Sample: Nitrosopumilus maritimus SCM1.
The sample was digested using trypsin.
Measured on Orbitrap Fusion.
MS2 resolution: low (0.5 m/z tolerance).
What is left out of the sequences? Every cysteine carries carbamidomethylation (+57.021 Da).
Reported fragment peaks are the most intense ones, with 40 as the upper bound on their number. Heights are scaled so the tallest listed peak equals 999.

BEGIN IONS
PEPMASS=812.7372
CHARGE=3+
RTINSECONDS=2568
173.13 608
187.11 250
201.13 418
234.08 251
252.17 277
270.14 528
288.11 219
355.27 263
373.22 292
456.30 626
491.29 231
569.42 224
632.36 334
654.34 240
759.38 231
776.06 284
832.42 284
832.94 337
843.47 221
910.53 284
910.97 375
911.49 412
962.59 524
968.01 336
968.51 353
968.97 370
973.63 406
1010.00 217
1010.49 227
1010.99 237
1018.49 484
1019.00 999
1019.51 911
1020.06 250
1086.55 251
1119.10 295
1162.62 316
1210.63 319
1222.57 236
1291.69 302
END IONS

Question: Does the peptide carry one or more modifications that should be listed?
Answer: No, none to report.

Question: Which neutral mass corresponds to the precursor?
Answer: 2435.190 Da, the result of (m/z minus 1.00728) times 3.

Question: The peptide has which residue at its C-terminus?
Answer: It is lysine (K).

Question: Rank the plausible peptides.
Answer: LSSITDGVITNLHNGEMYWASK
Match probability: 0.99

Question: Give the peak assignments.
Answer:
  234.08 y2
  491.29 y4
  654.34 y5
  1222.57 y10
  776.06 y13^2
  832.42 y14^2
  910.53 y16^2
  968.01 y17^2
  1018.49 y18^2
  201.13 b2
  288.11 b3
  973.63 b18^2
  270.14 b3-H2O
  173.13 a2
  373.22 a4

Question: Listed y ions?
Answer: y2, y4, y5, y10, y13, y14, y16, y17 and y18.

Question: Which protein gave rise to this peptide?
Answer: Inositol-phosphate phosphatase (Nmar_0268, A9A336), residues 112 to 133.